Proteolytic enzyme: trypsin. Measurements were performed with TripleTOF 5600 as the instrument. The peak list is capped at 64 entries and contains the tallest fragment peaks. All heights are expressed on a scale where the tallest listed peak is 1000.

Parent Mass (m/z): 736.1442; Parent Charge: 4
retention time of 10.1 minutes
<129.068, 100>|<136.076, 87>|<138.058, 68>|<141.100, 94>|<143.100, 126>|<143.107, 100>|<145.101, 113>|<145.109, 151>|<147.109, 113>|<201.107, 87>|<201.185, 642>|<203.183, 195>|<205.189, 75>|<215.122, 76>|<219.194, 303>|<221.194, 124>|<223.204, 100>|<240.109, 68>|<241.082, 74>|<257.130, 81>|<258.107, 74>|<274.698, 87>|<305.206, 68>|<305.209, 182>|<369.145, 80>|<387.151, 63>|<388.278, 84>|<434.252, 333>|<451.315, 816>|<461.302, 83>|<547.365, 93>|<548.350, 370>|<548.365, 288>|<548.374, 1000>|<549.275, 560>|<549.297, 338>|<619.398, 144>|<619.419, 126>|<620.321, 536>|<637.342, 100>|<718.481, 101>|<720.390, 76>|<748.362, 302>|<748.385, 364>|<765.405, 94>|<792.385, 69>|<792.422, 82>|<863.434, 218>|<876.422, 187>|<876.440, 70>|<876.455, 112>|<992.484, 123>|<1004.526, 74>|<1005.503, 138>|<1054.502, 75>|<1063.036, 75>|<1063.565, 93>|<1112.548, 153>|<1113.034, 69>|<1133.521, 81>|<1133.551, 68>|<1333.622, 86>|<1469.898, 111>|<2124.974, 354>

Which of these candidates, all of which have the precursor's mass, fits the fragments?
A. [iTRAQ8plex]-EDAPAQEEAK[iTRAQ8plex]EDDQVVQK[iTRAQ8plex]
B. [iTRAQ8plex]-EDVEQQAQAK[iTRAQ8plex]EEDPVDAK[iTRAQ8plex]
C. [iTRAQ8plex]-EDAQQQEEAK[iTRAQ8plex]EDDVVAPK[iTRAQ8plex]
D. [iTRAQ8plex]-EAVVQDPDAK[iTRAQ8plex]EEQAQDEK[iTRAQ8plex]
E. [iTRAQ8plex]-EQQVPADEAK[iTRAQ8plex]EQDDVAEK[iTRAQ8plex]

Pick C, [iTRAQ8plex]-EDAQQQEEAK[iTRAQ8plex]EDDVVAPK[iTRAQ8plex]. Matched b and y ions per candidate: 4 for A, 4 for B, 14 for C, 2 for D and 2 for E.

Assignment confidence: almost certain, 99%
Ion assignments: 387.151 -> QEE internal | 434.252 -> b1 | 451.315 -> y1 | 548.374 -> y2 | 549.275 -> b2 | 619.398 -> y3 | 620.321 -> b3 | 718.481 -> y4 | 720.390 -> a4 | 748.385 -> b4 | 876.440 -> b5 | 1005.503 -> b12^2 | 1054.502 -> b13-17^2 | 1112.548 -> b14^2 | 1133.551 -> b7 | 1333.622 -> b9 | 2124.974 -> b13